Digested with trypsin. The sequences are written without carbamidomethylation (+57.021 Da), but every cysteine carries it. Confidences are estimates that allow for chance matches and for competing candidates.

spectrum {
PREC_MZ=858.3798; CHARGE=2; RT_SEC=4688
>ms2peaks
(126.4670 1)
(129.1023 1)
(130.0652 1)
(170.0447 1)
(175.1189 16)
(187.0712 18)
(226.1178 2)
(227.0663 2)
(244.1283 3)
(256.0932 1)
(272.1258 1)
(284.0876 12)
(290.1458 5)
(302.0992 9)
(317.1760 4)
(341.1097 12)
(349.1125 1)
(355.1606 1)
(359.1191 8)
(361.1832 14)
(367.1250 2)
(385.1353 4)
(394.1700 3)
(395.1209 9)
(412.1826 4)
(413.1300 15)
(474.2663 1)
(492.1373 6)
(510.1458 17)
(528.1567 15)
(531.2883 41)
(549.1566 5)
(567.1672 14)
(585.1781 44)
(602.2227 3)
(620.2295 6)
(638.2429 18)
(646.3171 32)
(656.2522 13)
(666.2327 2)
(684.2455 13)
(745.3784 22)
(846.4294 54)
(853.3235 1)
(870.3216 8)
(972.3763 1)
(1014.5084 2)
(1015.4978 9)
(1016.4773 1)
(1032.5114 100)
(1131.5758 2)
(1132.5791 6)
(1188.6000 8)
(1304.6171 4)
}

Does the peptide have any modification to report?
Yes, the peptide is modified: cyclisation to pyroglutamate on the N-terminus.

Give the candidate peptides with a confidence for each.
(-17.03)-QDGEDGVWTVDGLADR
Match confidence: 99%

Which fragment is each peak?
m/z 175.1189: y1
m/z 290.1458: y2
m/z 361.1832: y3
m/z 474.2663: y4
m/z 531.2883: y5
m/z 646.3171: y6
m/z 745.3784: y7
m/z 846.4294: y8
m/z 1032.5114: y9
m/z 1131.5758: y10
m/z 1188.6000: y11
m/z 227.0663: b2
m/z 284.0876: b3
m/z 413.1300: b4
m/z 528.1567: b5
m/z 585.1781: b6
m/z 684.2455: b7
m/z 870.3216: b8
m/z 1014.5084: y9-H2O
m/z 395.1209: b4-H2O
m/z 510.1458: b5-H2O
m/z 567.1672: b6-H2O
m/z 666.2327: b7-H2O
m/z 256.0932: a3
m/z 385.1353: a4
m/z 656.2522: a7
m/z 187.0712: internal-GE
m/z 272.1258: internal-DGV
m/z 302.0992: internal-DGE
m/z 359.1191: internal-GEDG

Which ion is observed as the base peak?
m/z 1032.5114 is y9: the last 9 residues (WTVDGLADR), charge 1+.

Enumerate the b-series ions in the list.
b2, b3, b4, b5, b6, b7 and b8.